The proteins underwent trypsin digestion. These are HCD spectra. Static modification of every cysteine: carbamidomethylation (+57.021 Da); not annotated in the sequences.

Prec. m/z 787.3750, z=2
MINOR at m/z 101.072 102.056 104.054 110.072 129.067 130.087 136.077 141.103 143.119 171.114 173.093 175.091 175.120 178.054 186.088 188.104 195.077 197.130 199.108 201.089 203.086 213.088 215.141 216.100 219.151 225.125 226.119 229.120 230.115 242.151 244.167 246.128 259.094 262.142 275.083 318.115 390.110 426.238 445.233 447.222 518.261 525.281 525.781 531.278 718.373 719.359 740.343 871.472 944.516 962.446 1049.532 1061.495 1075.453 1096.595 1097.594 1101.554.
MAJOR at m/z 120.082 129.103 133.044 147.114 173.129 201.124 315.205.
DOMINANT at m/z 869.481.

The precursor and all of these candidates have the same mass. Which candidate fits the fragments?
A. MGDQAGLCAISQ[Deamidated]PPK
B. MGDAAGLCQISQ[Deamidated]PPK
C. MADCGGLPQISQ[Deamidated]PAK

Select C (MADCGGLPQISQ[Deamidated]PAK). The b and y ions that match come to 2 for A, 2 for B and 7 for C.

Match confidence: 0.95
Peak identities:
147.114	y(1)
315.205	y(3)
531.278	y(5)
869.481	y(8)
1096.595	y(11)
203.086	b(2)
318.115	b(3)
129.103	y(1)-H2O
130.087	y(1)-NH3
201.124	y(2)-NH3
426.238	y(8)-H2O²⁺
175.091	a(2)
275.083	internal CGG
390.110	internal DCGG
101.072	Imm-Q
104.054	Imm-M
133.044	Imm-C(cam)
1097.594	y(11) iso1